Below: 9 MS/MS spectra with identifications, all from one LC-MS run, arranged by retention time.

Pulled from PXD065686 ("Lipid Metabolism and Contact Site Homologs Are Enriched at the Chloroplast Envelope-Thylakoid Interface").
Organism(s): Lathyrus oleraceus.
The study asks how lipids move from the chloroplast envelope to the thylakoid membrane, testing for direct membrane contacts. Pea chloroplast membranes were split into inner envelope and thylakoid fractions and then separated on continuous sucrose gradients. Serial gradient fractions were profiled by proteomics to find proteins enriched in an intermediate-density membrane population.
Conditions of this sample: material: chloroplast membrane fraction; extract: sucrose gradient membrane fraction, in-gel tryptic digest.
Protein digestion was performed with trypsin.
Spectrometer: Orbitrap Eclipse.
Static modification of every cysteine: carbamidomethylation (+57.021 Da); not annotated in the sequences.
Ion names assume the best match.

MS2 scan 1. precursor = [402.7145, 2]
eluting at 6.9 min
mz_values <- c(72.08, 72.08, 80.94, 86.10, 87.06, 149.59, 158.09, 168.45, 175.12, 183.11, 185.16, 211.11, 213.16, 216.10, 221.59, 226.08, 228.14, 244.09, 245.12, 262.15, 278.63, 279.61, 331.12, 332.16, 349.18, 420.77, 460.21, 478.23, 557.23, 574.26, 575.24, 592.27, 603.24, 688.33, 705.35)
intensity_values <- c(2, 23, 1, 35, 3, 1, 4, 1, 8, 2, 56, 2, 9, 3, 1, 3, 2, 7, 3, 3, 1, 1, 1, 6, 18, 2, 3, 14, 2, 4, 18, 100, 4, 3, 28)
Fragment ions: 175.12 y1 +R, 262.15 y2 +S, 349.18 y3 +S, 478.23 y4 +E, 592.27 y5 +N, 705.35 y6 +L, 213.16 b2 +VL, 158.09 y1-NH3, 245.12 y2-NH3, 332.16 y3-NH3, 460.21 y4-H2O, 574.26 y5-H2O, 575.24 y5-NH3, 688.33 y6-NH3, 185.16 a2, 216.10 int. NE-CO, 226.08 int. NE-H2O, 228.14 int. LN, 244.09 int. NE, 331.12 int. NES, 72.08 immonium V, 86.10 immonium L/I, 87.06 immonium N
Proposed sequence: VLNESSR, probability 0.99
Matched intensity: 94% | Backbone bonds with an ion: 6 of 6

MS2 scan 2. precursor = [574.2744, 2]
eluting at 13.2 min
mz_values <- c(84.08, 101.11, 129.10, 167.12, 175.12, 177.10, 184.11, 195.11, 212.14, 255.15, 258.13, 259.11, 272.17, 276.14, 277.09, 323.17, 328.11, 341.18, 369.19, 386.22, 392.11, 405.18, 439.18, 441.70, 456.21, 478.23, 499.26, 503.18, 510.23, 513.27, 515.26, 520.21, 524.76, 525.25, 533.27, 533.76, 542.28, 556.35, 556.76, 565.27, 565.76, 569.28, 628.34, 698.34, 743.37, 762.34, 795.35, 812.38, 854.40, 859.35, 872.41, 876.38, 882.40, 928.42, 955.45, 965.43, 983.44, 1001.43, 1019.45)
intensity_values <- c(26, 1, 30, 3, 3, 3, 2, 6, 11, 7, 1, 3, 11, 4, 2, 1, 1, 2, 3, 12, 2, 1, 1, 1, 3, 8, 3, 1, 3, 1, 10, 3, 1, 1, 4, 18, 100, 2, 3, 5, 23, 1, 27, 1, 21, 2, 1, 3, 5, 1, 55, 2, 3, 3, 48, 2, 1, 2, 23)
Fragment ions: 175.12 y1 +R, 272.17 y2 +P, 386.22 y3 +N, 515.26 y4 +E, 628.34 y5 +L, 743.37 y6 +D, 872.41 y7 +E, 1019.45 y8 +M[+15.9949], 510.23 y8(2+), 276.14 b2 +KM[+15.9949], 405.18 b3 +E, 520.21 b4 +D, 762.34 b6 +LE, 876.38 b7 +N, 255.15 y2-NH3, 369.19 y3-NH3, 854.40 y7-H2O, 955.45 y8-CH4SO, 1001.43 y8-H2O, 478.23 y8-CH4SO(2+), 212.14 b2-CH4SO, 259.11 b2-NH3, 341.18 b3-CH4SO, 456.21 b4-CH4SO, 503.18 b4-NH3, 698.34 b6-CH4SO, 812.38 b7-CH4SO, 859.35 b7-NH3, 101.11 a1, 542.28 precursor-CH4SO(2+), 565.27 precursor-H2O(2+), 565.76 precursor-NH3(2+), 277.09 int. M[+15.9949]E, 392.11 int. M[+15.9949]ED, 84.08 immonium K-NH3
Proposed sequence: KM[+15.9949]EDLENPR, probability 0.99
Matched intensity: 82% | Backbone bonds with an ion: 8 of 8

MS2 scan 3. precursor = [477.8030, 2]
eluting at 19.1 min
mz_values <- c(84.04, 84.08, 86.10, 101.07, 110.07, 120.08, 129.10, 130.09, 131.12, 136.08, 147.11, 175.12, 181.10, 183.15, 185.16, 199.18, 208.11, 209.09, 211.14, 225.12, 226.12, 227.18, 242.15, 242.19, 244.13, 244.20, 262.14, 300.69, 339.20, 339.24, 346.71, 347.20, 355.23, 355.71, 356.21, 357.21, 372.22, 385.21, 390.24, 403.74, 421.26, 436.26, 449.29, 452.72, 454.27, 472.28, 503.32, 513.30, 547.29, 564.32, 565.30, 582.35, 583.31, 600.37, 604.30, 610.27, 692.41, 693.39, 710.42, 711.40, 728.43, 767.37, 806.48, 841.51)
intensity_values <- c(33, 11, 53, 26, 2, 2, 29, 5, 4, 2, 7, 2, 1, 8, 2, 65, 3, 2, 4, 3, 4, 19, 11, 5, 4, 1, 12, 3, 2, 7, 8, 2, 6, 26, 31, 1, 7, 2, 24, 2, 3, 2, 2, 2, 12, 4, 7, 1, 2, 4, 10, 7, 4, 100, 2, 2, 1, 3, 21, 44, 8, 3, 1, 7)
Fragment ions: 147.11 y1 +K, 262.14 y2 +D, 390.24 y3 +K, 503.32 y4 +I, 600.37 y5 +P, 300.69 y5(2+), 728.43 y6 +Q, 841.51 y7 +L, 421.26 y7(2+), 227.18 b2 +LL, 355.23 b3 +Q, 129.10 y1-H2O, 130.09 y1-NH3, 244.13 y2-H2O, 372.22 y3-H2O, 710.42 y6-H2O, 711.40 y6-NH3, 355.71 y6-H2O(2+), 356.21 y6-NH3(2+), 199.18 a2, 183.15 int. PI-CO, 211.14 int. PI, 226.12 int. QP, 242.15 int. LQ, 242.19 int. IK, 339.20 int. LQP, 339.24 int. PIK, 357.21 int. IKD, 454.27 int. PIKD, 84.04 immonium Q-NH3, 84.08 immonium K-NH3, 86.10 immonium L/I, 101.07 immonium Q
Proposed sequence: LLQPIKDK, probability 0.99
Matched intensity: 87% | Backbone bonds with an ion: 7 of 7

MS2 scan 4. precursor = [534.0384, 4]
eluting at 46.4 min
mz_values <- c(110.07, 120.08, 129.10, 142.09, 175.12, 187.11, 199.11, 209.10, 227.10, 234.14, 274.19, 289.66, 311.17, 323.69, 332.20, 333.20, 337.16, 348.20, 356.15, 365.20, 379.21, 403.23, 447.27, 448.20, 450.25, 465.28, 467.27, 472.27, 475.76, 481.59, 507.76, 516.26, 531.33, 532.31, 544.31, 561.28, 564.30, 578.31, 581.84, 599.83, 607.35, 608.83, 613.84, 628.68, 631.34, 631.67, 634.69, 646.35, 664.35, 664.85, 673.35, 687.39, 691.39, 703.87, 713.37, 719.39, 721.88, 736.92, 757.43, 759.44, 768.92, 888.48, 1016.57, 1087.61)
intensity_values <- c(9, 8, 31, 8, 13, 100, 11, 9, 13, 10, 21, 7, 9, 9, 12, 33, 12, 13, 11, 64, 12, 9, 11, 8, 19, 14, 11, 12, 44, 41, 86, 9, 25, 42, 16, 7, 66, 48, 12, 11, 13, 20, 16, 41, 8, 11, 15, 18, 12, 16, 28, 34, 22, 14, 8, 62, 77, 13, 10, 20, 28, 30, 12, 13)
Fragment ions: 175.12 y1 +R, 274.19 y2 +V, 403.23 y3 +E, 531.33 y4 +K, 646.35 y5 +D, 759.44 y6 +L, 888.48 y7 +E, 1016.57 y8 +K, 1087.61 y9 +A, 544.31 y9(2+), 608.83 y10(2+) +E, 673.35 y11(2+) +E, 721.88 y12(2+) +P, 481.59 y12(3+), 631.34 y16(3+), 379.21 b3 +LQH, 450.25 b4 +A, 578.31 b5 +Q, 289.66 b5(2+), 691.39 b6 +L, 599.83 y10-H2O(2+), 664.35 y11-H2O(2+), 713.37 y12-NH3(2+), 561.28 b5-NH3, 337.16 int. QHA, 356.15 int. PEE, 110.07 immonium H, 631.67 y16(3+) isotope, 664.85 y11-H2O(2+) isotope
Proposed sequence: LQHAQLPEEAKELDKEVR, probability 0.99
Matched intensity: 38% | Backbone bonds with an ion: 16 of 17

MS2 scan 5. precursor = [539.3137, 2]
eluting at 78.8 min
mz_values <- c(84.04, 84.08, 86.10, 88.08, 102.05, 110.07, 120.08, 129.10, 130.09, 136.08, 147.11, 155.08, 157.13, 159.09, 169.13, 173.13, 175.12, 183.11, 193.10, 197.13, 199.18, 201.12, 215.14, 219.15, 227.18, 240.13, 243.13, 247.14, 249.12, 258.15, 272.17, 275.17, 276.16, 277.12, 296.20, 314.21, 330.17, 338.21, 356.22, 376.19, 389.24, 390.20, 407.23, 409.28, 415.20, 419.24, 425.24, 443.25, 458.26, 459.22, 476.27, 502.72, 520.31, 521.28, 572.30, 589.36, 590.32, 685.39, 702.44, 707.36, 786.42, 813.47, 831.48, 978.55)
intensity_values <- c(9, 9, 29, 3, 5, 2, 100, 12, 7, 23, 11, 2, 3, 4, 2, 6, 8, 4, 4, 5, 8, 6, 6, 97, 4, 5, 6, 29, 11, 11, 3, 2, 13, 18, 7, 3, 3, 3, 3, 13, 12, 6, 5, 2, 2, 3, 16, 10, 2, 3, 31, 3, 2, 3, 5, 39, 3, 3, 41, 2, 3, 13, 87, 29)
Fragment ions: 147.11 y1 +K, 276.16 y2 +E, 389.24 y3 +I, 476.27 y4 +S, 589.36 y5 +L, 702.44 y6 +I, 831.48 y7 +E, 978.55 y8 +F, 247.14 b2 +VF, 376.19 b3 +E, 129.10 y1-H2O, 130.09 y1-NH3, 258.15 y2-H2O, 458.26 y4-H2O, 813.47 y7-H2O, 219.15 a2, 173.13 int. LS-CO, 183.11 int. LS-H2O, 199.18 int. IL-CO, 201.12 int. LS, 215.14 int. EI-CO, 227.18 int. IL, 243.13 int. EI, 249.12 int. FE-CO, 277.12 int. FE, 296.20 int. ILS-H2O, 314.21 int. ILS, 330.17 int. SIE, 338.21 int. EIL-H2O, 356.22 int. EIL, 390.20 int. FEI, 443.25 int. EILS, 84.04 immonium E-H2O, 84.08 immonium K-NH3, 86.10 immonium L/I, 102.05 immonium E, 120.08 immonium F
Proposed sequence: VFEILSIEK, probability 0.99
Matched intensity: 85% | Backbone bonds with an ion: 8 of 8

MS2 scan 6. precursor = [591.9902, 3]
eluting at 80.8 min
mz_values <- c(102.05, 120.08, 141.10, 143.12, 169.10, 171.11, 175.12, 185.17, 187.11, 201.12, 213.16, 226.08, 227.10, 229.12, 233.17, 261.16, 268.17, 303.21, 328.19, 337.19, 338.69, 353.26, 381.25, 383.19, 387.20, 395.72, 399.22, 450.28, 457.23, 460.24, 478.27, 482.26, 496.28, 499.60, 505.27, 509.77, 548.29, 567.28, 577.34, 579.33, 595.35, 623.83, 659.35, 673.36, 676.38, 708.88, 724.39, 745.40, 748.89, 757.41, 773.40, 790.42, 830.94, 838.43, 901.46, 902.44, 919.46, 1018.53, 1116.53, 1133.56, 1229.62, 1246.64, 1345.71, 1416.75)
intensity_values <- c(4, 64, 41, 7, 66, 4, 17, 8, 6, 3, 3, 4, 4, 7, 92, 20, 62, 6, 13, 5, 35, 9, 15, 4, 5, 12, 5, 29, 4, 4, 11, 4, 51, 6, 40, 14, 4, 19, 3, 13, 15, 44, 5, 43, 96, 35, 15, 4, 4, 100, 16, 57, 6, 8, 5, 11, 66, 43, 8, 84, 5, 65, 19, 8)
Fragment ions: 175.12 y1 +R, 303.21 y2 +K, 450.28 y3 +F, 579.33 y4 +E, 676.38 y5 +P, 338.69 y5(2+), 790.42 y6 +N, 395.72 y6(2+), 919.46 y7 +E, 460.24 y7(2+), 1018.53 y8 +V, 509.77 y8(2+), 1133.56 y9 +D, 567.28 y9(2+), 1246.64 y10 +L, 623.83 y10(2+), 1345.71 y11 +V, 673.36 y11(2+), 1416.75 y12 +A, 708.88 y12(2+), 757.41 y13(2+) +P, 505.27 y13(3+), 830.94 y14(2+) +F, 261.16 b2 +IF, 659.35 y5-NH3, 773.40 y6-NH3, 387.20 y6-NH3(2+), 901.46 y7-H2O, 902.44 y7-NH3, 1116.53 y9-NH3, 1229.62 y10-NH3, 748.89 y13-NH3(2+), 233.17 a2, 141.10 int. PA-CO, 143.12 int. AV-CO, 169.10 int. PA, 171.11 int. AV, 185.17 int. VL-CO, 201.12 int. LD-CO, 213.16 int. VL, 227.10 int. PE, 229.12 int. LD, 268.17 int. PAV, 328.19 int. VLD, 381.25 int. PAVL, 399.22 int. AVLD, 457.23 int. LDVE, 496.28 int. PAVLD, 595.35 int. PAVLDV, 102.05 immonium E, 120.08 immonium F
Proposed sequence: IFPAVLDVENPEFKR, probability 0.99
Matched intensity: 94% | Backbone bonds with an ion: 14 of 14

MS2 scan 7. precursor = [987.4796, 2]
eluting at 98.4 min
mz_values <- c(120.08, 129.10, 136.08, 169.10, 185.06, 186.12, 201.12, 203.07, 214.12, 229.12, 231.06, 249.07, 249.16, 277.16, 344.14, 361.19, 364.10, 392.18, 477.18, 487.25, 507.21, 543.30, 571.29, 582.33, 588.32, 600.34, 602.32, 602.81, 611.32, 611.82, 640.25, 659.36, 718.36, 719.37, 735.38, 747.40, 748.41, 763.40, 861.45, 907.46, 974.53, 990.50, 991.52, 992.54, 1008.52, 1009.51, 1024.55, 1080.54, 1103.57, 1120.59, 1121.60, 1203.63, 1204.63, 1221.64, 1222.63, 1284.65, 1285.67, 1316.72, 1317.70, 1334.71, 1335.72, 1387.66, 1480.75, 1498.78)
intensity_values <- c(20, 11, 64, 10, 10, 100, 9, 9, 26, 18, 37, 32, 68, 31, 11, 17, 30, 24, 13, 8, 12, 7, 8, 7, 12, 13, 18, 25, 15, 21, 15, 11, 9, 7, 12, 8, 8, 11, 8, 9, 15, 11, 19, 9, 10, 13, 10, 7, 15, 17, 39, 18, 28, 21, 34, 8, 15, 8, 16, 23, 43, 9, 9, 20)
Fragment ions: 249.07 y2 +DD, 364.10 y3 +D, 477.18 y4 +I, 640.25 y5 +Y, 214.12 b2 +NV, 361.19 b3 +F, 588.32 b6 +GGL, 735.38 b7 +F, 1120.59 b10 +KQE, 1221.64 b11 +T, 611.32 b11(2+), 1334.71 b12 +I, 231.06 y2-H2O, 571.29 b6-NH3, 718.36 b7-NH3, 1203.63 b11-H2O, 602.32 b11-H2O(2+), 1480.75 b13-NH3, 186.12 a2, 201.12 int. ID-CO, 229.12 int. ID, 249.16 int. IY-CO, 277.16 int. IY, 344.14 int. IDD, 392.18 int. YID, 487.25 int. KQET, 507.21 int. YIDD, 120.08 immonium F, 136.08 immonium Y, 602.81 b11-H2O(2+) isotope, 611.82 b11(2+) isotope
Proposed sequence: NVFGGLFKQETIYIDDD, probability 0.99
Matched intensity: 62% | Backbone bonds with an ion: 10 of 16

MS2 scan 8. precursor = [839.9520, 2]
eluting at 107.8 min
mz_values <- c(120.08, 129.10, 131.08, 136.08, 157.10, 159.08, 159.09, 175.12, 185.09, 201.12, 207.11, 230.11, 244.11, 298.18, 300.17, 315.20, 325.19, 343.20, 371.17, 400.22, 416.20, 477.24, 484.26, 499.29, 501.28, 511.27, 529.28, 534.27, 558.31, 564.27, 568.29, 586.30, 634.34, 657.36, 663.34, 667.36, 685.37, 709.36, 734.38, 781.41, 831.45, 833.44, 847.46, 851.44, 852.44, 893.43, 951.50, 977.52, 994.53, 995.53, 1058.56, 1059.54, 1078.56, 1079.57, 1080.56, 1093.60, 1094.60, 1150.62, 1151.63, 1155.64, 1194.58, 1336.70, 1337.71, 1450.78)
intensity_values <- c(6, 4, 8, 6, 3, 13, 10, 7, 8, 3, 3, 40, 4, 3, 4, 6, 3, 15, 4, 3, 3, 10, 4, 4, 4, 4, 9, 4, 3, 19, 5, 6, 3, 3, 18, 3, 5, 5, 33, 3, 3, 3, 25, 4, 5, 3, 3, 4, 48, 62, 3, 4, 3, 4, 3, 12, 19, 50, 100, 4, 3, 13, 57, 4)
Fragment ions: 175.12 y1 +R, 477.24 y4 +SNT, 564.27 y5 +S, 663.34 y6 +V, 734.38 y7 +A, 847.46 y8 +L, 994.53 y9 +F, 1093.60 y10 +V, 1150.62 y11 +G, 1336.70 y12 +W, 159.08 b2 +SA, 230.11 b3 +A, 343.20 b4 +L, 529.28 b5 +W, 586.30 b6 +G, 685.37 b7 +V, 325.19 b4-H2O, 511.27 b5-H2O, 568.29 b6-H2O, 667.36 b7-H2O, 131.08 a2, 315.20 a4, 501.28 a5, 558.31 a6, 129.10 int. GV-CO, 157.10 int. GV, 244.11 int. WG, 300.17 int. LW, 120.08 immonium F, 159.09 immonium W
Proposed sequence: SAALWGVFLAVSSNTR, probability 0.99
Matched intensity: 53% | Backbone bonds with an ion: 12 of 15

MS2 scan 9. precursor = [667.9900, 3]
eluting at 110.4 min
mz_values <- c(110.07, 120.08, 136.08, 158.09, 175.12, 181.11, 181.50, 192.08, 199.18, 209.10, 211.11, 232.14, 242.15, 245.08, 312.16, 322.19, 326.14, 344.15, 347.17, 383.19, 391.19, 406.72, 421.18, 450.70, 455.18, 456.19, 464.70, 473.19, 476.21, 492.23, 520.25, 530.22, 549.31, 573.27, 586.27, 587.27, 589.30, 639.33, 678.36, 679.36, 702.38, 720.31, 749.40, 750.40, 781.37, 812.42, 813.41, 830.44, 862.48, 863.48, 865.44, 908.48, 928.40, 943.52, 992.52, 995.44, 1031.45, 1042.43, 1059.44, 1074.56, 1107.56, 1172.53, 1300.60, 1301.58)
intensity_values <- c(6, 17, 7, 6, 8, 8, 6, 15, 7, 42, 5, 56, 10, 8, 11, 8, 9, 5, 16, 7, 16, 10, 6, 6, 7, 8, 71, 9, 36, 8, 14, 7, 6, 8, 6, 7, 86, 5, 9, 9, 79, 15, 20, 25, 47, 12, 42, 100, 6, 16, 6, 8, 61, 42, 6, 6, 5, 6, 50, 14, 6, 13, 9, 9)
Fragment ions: 175.12 y1 +R, 232.14 y2 +G, 347.17 y3 +D, 476.21 y4 +E, 589.30 y5 +L, 702.38 y6 +I, 830.44 y7 +Q, 943.52 y8 +L, 1074.56 y9 +M, 209.10 b2 +AH, 421.18 b4 +PD, 520.25 b5 +V, 781.37 b7 +FN, 391.19 b7(2+), 928.40 b8 +M[+15.9949], 464.70 b8(2+), 1059.44 b9 +M, 530.22 b9(2+), 1172.53 b10 +L, 1300.60 b11 +Q, 158.09 y1-NH3, 812.42 y7-H2O, 813.41 y7-NH3, 406.72 y7-H2O(2+), 456.19 b8-NH3(2+), 995.44 b9-CH4SO, 181.11 a2, 242.15 int. LQ, 245.08 int. ED, 312.16 int. PDV, 573.27 int. PDVFN, 720.31 int. PDVFNM[+15.9949], 110.07 immonium H, 120.08 immonium F
Proposed sequence: AHPDVFNM[+15.9949]MLQILEDGR, probability 0.99
Matched intensity: 79% | Backbone bonds with an ion: 13 of 16